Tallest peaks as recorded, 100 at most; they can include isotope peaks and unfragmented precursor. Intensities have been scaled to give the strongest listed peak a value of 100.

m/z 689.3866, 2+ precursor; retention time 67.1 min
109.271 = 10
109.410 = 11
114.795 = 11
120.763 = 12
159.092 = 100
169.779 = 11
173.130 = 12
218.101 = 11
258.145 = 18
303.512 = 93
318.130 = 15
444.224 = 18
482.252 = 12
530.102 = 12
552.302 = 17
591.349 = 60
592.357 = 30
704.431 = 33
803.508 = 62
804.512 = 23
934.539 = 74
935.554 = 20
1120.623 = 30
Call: SGLWMVLPFTVK [90%]
Calculated mass: 1376.7526 Da
Precursor mass error: +4.4 ppm
Bond coverage: 5 of 11
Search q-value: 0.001
Precursor neutral mass: 1376.759 Da
Marked peaks: W immonium at 159.092, b3 at 258.145, b4 at 444.224, y9-NH3 2+ at 552.302, y5 at 591.349, y5 13C at 592.357, y6 at 704.431, y7 at 803.508, y7 13C at 804.512, y8 at 934.539, y9 at 1120.623

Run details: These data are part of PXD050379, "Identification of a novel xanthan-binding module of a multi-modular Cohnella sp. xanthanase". The sample was sourced from Cohnella sp. The sample: strain: 56 VKM B-36720; genome: JAZDQE000000000; material: culture supernatant (secretome); extract: in-gel tryptic digest. Digest: trypsin. Tandem mass spectra were obtained on Q Exactive HF by means of HCD fragmentation.